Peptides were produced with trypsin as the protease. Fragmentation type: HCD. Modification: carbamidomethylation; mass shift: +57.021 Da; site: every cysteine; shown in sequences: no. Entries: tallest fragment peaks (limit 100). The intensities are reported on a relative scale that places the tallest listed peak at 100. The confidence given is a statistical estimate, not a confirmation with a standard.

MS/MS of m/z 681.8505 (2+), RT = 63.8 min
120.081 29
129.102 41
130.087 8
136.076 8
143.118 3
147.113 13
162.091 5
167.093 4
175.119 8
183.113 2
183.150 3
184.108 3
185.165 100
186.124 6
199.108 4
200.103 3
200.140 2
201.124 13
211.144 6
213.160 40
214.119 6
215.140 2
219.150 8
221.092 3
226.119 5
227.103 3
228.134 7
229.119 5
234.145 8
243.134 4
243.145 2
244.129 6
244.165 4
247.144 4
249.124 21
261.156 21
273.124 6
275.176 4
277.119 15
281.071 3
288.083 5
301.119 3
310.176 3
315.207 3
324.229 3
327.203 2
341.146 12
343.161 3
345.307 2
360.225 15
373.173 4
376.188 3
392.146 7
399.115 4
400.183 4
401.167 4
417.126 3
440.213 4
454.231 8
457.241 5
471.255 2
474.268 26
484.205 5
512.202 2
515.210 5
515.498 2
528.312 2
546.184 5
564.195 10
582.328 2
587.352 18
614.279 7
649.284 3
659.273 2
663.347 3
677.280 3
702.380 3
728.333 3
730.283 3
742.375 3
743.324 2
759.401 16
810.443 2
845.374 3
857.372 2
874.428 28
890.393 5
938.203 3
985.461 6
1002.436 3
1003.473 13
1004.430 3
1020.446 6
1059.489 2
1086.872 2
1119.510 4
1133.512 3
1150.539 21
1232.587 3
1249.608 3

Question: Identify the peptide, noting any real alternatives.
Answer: IVFEDGN(+0.98)INVNK
Estimated probability: 99%
Lower-ranked matches: -

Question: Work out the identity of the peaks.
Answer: imm(F) = 120.08, y(1)-H2O = 129.10, y(1)-NH3 = 130.09, y(1) = 147.11, a(2) = 185.17, int NV-CO = 186.12, int IN-CO = 200.14, int N(+0.98)I-CO = 201.12, b(2) = 213.16, int NV = 214.12, int VF-CO = 219.15, int IN = 228.13, int N(+0.98)I = 229.12, y(2)-H2O = 243.15, y(2)-NH3 = 244.13, int VF = 247.14, int FE-CO = 249.12, y(2) = 261.16, int FE = 277.12, int DGN(+0.98) = 288.08, int INV = 327.20, int N(+0.98)IN = 343.16, b(3) = 360.23, int VFE = 376.19, int FED = 392.15, int GN(+0.98)IN = 400.18, int DGN(+0.98)I = 401.17, int EDGN(+0.98) = 417.13, y(4)-NH3 = 457.24, y(4) = 474.27, y(5) = 587.35, y(6) = 702.38, y(7)-NH3 = 742.38, y(7) = 759.40, y(8) = 874.43, b(9)-H2O = 985.46, b(9) = 1003.47, y(10)-NH3 = 1133.51, y(10) = 1150.54, y(11)-NH3 = 1232.59, y(11) = 1249.61